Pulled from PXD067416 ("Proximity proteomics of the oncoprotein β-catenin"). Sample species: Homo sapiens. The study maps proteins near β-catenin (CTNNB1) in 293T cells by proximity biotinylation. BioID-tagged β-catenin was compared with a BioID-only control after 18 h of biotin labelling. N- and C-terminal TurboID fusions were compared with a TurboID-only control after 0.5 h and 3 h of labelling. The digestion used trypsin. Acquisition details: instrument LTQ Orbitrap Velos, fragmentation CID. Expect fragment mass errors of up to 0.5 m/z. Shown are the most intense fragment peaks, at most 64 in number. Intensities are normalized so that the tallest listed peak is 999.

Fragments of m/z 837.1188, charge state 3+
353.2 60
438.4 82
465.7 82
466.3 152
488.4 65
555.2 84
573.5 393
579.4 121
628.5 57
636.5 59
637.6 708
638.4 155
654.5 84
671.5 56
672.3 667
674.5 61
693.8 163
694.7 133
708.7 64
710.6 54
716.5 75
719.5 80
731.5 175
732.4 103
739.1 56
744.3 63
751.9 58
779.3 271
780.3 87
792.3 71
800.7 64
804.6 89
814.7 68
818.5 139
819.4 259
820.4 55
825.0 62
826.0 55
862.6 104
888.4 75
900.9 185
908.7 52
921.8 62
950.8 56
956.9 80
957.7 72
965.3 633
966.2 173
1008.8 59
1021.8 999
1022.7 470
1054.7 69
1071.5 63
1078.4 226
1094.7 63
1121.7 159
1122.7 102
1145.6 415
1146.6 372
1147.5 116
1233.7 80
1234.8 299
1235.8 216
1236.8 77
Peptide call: IIHTDIKPEN(+0.98)ILLSVNEQYIR (confidence 55%) or IIHTDIKPENILLSVNEQYIR picked at isotope +1 (confidence 30%)
Ions assigned (best match): y4 (579.4), y11²⁺ (674.5), b20³⁺ (779.3), b7-NH3 or y6-H2O (804.6), y8 (1008.8), y9 (1121.7), y9 iso1 (1122.7), y10 (1234.8), y10 iso1 (1235.8)